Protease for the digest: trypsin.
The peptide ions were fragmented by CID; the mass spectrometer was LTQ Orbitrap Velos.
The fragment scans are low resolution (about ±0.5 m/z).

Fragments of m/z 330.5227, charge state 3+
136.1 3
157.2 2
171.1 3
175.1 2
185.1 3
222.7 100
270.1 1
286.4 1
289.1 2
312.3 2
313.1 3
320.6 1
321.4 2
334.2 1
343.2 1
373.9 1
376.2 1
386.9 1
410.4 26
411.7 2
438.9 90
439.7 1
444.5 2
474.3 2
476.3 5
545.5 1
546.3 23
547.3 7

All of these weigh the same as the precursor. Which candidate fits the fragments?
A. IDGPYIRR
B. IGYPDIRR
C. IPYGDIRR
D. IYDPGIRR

B. b and y ions that find a matching peak: 6 for A, 8 for B, 6 for C and 5 for D.

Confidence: good
Peak annotations:
m/z 136.1: immonium Y
m/z 171.1: b2
m/z 222.7: y3^2
m/z 313.1: y2-H2O
m/z 321.4: b6-H2O^2
m/z 410.4: y6^2
m/z 438.9: y7^2
m/z 546.3: b5
m/z 547.3: b5 isotope